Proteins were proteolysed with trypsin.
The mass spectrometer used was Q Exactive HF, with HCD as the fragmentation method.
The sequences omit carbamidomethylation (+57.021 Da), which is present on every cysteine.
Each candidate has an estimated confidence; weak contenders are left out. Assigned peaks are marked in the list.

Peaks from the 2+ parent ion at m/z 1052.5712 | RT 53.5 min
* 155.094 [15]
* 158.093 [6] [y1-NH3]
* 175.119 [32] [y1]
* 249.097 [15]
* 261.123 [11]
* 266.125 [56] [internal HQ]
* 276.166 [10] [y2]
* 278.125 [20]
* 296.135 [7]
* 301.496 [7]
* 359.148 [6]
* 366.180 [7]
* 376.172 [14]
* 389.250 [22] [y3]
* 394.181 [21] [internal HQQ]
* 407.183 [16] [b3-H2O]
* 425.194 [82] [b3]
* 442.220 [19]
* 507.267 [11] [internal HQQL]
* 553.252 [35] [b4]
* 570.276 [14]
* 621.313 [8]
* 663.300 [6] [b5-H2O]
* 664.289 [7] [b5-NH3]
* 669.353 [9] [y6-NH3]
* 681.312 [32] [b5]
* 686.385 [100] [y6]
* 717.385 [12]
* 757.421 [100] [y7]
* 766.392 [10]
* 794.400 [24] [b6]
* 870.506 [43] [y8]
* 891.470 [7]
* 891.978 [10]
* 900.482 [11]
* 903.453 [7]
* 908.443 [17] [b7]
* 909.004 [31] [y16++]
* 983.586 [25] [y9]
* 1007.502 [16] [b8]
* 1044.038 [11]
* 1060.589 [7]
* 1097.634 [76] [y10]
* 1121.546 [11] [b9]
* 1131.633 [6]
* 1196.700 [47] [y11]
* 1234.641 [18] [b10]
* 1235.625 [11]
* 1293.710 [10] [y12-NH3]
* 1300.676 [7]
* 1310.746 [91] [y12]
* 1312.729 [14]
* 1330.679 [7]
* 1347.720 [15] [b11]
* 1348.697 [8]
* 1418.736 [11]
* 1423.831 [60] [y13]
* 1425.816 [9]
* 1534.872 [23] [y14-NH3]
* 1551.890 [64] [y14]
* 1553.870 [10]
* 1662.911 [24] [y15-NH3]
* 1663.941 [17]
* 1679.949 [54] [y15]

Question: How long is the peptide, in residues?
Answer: Its length is 18 residues.

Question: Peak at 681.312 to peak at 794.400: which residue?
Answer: The residue matching the gap of 113.088 is leucine or isoleucine (L/I), residue mass 113.084.

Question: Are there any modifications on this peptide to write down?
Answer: Negative.

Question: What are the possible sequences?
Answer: TWHQQLNVNLIAPAELTR
Match confidence: 99%

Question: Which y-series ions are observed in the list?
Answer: y1, y2, y3, y6, y7, y8, y9, y10, y11, y12, y13, y14, y15 and y16.

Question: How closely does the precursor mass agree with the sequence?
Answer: Theoretical m/z 1052.5685; mass error +2.5 ppm.

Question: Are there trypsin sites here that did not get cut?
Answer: Missed cleavages: none.